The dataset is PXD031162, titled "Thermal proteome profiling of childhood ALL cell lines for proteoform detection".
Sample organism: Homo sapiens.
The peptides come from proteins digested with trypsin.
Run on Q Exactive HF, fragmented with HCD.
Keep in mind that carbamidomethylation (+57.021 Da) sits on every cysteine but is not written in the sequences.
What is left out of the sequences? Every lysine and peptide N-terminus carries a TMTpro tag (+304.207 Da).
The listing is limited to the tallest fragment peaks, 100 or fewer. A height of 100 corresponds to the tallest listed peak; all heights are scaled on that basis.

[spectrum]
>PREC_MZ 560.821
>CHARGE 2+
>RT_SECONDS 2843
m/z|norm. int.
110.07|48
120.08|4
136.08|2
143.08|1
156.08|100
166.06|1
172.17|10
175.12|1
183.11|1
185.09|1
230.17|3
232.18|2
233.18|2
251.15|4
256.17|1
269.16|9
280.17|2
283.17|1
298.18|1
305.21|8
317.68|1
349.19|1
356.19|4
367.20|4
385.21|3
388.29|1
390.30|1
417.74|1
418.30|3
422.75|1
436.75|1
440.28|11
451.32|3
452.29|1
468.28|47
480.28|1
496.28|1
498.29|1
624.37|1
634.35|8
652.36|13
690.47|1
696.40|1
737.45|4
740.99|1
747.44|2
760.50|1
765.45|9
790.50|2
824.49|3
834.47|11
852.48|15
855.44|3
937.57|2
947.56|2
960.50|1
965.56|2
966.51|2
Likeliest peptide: YPSLSLH, 0.90
Modified residues: only the fixed ones | Elemental formula: C46[13C]7H82N10[15N]2O14 | Matched intensity: 84% | Backbone bonds with an ion: 5 of 6 | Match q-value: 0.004 | Precursor neutral mass: 1119.627 Da | Termini: one end was not made by the enzyme | Order taken from the database: P2-S3
Ion assignments: 110.07 = H immonium; 136.08 = Y immonium; 156.08 = y1; 185.09 = internal PS; 251.15 = y2-H2O; 269.16 = y2; 280.17 = internal PSL-H2O; 298.18 = internal PSL; 305.21 = intact tag; 356.19 = y3; 385.21 = internal PSLS; 440.28 = a1; 468.28 = b1; 498.29 = internal PSLSL; 624.37 = a3; 634.35 = b3-H2O; 652.36 = b3; 737.45 = a4; 747.44 = b4-H2O; 765.45 = b4; 824.49 = a5; 834.47 = b5-H2O; 852.48 = b5; 937.57 = a6; 947.56 = b6-H2O; 965.56 = b6